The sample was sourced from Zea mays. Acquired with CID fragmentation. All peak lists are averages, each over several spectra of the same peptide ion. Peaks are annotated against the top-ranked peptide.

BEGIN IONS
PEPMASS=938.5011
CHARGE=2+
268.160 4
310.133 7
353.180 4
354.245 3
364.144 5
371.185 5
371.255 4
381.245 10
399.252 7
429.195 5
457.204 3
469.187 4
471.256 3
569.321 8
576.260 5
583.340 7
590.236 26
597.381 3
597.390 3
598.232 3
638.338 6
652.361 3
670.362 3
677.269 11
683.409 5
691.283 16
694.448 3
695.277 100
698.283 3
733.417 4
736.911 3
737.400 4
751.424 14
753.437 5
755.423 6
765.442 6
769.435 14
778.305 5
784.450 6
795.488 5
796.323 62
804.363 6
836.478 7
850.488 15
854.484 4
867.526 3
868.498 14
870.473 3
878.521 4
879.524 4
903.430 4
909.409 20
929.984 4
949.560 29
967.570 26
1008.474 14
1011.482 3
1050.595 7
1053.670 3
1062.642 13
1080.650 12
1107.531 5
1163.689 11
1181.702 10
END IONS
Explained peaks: y(4) = 469.19; y(5) +E = 598.23; y(6) +P = 695.28; y(7) +T = 796.32; y(8) +L = 909.41; y(9) +V = 1008.47; y(10) +V = 1107.53; b(4) = 399.25; b(6) +PS = 583.34; b(7) +S = 670.36; b(8) +V = 769.44; b(9) +V = 868.50; b(10) +V = 967.57; b(11) +L = 1080.65; b(12) +T = 1181.70; y(6)-H2O = 677.27; y(7)-H2O = 778.31; b(3)-H2O = 268.16; b(4)-H2O = 381.25; b(7)-H2O = 652.36; b(8)-H2O = 751.42; b(9)-H2O = 850.49; b(10)-H2O = 949.56; b(11)-H2O = 1062.64; b(12)-H2O = 1163.69; a(4) = 371.26; p-NH3++ = 929.98; TFD internal = 364.14; PSSV internal = 371.19; TPET internal = 429.20; PSSVVV internal = 569.32; PETFD internal = 590.24
Assignment: LATIPSSVVVLTPETFDS
Confidence: 0.99
Modifications: none; Formula: C85H138N18O29; Theoretical neutral mass: 1874.9877 Da; Share of listed intensity explained: 76%; Order not fixed by the main ion series: L1-I4, P5-S6, T15-S18